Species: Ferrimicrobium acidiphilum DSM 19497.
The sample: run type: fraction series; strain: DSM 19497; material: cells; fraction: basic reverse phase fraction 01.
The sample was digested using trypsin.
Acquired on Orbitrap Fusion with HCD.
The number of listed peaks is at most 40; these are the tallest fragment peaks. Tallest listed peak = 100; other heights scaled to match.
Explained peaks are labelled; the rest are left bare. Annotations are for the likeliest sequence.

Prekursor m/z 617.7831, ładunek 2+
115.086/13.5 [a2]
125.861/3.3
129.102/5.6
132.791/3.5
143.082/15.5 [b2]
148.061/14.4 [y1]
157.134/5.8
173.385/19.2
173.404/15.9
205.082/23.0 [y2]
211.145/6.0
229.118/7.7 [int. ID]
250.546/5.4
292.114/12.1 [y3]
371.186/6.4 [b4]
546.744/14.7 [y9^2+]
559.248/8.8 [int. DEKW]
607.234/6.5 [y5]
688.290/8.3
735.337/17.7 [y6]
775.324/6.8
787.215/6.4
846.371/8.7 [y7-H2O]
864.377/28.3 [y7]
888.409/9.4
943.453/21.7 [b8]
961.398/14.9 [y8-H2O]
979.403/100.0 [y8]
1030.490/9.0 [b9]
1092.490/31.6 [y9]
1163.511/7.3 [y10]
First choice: AAIDEKWESGE [99%]
PTMs: none
Formula: C53H79N13O21
Calculated monoisotopic mass: 1233.5513 Da
Precursor error: +0.2 ppm
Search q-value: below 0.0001
Protein's organism: Ferrimicrobium acidiphilum
Observed mass: 1233.552 Da
Order not fixed by the main ion series: W7-E8